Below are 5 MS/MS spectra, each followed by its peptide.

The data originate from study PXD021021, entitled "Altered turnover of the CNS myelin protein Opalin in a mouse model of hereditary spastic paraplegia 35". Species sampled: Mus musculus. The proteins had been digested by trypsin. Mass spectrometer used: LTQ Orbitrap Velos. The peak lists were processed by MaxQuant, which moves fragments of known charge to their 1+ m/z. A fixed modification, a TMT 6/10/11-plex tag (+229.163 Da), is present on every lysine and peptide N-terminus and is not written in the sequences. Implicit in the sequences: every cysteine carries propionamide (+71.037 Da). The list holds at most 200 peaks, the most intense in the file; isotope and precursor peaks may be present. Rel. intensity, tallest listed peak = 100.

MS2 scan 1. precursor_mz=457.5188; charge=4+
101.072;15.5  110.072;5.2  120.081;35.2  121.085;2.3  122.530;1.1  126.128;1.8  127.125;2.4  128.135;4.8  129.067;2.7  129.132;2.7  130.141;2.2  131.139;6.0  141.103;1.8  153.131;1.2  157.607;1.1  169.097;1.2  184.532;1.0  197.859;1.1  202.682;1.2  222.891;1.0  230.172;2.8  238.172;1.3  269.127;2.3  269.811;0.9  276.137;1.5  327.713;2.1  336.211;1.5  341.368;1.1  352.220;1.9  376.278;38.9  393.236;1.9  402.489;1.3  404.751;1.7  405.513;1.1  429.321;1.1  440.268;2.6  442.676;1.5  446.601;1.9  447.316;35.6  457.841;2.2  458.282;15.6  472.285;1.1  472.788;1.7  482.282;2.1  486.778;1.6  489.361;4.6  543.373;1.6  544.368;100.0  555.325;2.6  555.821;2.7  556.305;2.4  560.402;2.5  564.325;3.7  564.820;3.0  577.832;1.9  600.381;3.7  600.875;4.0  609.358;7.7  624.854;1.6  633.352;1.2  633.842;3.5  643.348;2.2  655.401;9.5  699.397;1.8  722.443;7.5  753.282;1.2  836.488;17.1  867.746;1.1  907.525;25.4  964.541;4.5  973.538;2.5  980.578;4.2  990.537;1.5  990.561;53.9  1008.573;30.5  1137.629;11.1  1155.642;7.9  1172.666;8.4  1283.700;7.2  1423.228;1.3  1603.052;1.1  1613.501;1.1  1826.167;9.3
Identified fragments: y1 at 376.278, y2 at 447.316, y3 at 544.368, b3 at 609.358, b4 at 722.443, b5 at 836.488, b6 at 907.525, b7 at 1008.573, b8 at 1155.642, b9 at 1283.700, y4-NH3 at 655.401, b7-H2O at 990.561, b8-H2O at 1137.629, b9-H2O++ at 633.352, b9-NH3++ at 633.842, a7 at 980.578, internal PA-CO at 141.103, internal PA at 169.097, internal FQ at 276.137, immonium Q at 101.072, immonium H at 110.072, immonium F at 120.081, whole tag at 230.172, tag reporter at 126.128, tag reporter at 127.125, tag reporter at 128.135, tag reporter at 129.132, tag reporter at 130.141, tag reporter at 131.139, immonium F isotope at 121.085
Candidate: IEHLNATFQPAK
How sure: 99%
Runners-up: -

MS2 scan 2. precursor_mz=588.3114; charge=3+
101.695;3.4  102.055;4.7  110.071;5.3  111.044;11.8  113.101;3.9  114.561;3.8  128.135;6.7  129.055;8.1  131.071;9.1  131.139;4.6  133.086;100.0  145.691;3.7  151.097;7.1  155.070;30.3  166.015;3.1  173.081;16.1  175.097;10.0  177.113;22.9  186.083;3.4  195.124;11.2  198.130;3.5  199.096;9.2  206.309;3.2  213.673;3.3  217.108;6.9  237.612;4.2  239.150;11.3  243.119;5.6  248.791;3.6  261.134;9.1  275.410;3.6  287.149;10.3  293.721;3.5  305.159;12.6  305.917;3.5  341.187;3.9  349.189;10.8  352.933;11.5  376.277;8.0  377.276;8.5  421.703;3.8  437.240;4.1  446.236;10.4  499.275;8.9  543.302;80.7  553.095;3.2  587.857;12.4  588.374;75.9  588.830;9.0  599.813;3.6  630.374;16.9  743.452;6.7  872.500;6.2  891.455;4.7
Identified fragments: y3 at 349.189, y3++ at 175.097, y4 at 446.236, y8 at 891.455, b4 at 630.374, b5 at 743.452, b6 at 872.500, immonium E at 102.055, tag reporter at 128.135, tag reporter at 131.139
Candidate: VETALEACSLPSSR
How sure: 90%
Runners-up: -

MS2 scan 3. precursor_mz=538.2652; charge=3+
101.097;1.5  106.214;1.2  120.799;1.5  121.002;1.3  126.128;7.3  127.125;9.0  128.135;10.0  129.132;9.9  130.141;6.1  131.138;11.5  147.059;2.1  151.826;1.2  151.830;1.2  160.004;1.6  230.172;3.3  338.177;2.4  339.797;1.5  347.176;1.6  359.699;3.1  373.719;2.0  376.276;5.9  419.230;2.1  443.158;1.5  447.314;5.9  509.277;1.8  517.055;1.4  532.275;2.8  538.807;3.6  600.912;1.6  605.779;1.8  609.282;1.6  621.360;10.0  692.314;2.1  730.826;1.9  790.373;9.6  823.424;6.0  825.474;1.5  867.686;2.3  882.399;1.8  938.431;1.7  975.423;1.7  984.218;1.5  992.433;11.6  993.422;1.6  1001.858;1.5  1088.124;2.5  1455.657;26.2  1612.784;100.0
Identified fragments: y1 at 376.276, y2 at 447.314, y3 at 621.360, y5 at 823.424, b3++ at 338.177, b4 at 790.373, b6 at 992.433, parent at 1612.784, whole tag at 230.172, tag reporter at 126.128, tag reporter at 127.125, tag reporter at 128.135, tag reporter at 129.132, tag reporter at 130.141, tag reporter at 131.138
Candidate: CRDDSDCAK
How sure: 99%
Runners-up: -

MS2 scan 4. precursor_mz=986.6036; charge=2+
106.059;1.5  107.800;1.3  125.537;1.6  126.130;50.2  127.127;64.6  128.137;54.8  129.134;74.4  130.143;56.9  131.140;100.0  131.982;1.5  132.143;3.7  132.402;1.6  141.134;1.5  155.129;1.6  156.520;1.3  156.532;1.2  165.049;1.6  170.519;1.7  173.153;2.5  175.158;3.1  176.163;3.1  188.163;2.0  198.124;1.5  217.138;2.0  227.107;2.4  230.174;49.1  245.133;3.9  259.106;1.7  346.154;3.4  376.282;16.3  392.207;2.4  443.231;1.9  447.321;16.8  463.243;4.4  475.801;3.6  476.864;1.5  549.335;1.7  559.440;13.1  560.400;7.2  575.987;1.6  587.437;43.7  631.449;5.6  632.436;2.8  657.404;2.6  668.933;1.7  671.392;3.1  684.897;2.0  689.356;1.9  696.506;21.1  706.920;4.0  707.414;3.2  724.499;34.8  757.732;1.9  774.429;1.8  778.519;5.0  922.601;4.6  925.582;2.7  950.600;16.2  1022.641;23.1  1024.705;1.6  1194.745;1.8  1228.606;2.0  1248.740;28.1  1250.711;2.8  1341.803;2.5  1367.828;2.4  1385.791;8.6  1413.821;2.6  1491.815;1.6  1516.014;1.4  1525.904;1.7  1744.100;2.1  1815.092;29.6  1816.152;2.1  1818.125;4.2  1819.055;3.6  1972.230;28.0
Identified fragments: y1 at 376.282, y2 at 447.321, y4 at 631.449, y5 at 778.519, y6 at 925.582, y7 at 1022.641, y9 at 1248.740, y10 at 1385.791, b1 at 587.437, b2 at 724.499, b4 at 950.600, b7 at 1341.803, b8++ at 706.920, y10-NH3++ at 684.897, a1 at 559.440, a2 at 696.506, a4 at 922.601, parent at 1972.230, internal PF-CO at 217.138, internal PE at 227.107, internal PF at 245.133, internal PFFA at 463.243, whole tag at 230.174, tag reporter at 126.130, tag reporter at 127.127, tag reporter at 128.137, tag reporter at 129.134, tag reporter at 130.143, tag reporter at 131.140, tag reporter isotope at 132.143
Candidate: KHPEPFFALAK
How sure: 99%
Runners-up: -

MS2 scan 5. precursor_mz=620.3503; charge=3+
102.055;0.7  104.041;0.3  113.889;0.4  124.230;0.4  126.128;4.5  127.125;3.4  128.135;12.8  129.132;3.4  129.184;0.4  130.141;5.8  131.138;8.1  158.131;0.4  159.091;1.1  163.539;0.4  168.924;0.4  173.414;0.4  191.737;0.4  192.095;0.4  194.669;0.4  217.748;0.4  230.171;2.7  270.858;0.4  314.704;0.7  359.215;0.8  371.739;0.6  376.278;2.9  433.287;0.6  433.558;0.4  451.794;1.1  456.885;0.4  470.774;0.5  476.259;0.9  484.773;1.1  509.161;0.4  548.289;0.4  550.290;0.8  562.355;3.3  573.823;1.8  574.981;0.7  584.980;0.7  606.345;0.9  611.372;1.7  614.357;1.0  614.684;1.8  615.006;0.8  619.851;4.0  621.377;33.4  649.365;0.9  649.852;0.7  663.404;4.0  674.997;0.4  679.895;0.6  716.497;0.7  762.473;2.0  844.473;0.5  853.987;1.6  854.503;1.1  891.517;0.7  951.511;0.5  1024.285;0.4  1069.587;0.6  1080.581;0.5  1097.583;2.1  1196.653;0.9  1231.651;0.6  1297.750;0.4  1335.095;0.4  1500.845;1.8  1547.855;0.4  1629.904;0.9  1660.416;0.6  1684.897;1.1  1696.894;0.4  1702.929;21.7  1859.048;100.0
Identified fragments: y1 at 376.278, y2 at 562.355, y3 at 663.404, y4 at 762.473, y5 at 891.517, y8 at 1231.651, y10 at 1500.845, b1 at 359.215, b3++ at 314.704, b6++ at 484.773, b7 at 1097.583, b8 at 1196.653, b3-NH3 at 611.372, b6-NH3 at 951.511, b6-NH3++ at 476.259, a7 at 1069.587, parent-H2O+++ at 614.357, parent-NH3+++ at 614.684, parent at 1859.048, immonium E at 102.055, immonium W at 159.091, whole tag at 230.171, tag reporter at 126.128, tag reporter at 127.125, tag reporter at 128.135, tag reporter at 129.132, tag reporter at 130.141, tag reporter at 131.138
Candidate: ELRPNEEVTWK
How sure: 90%
Runners-up: -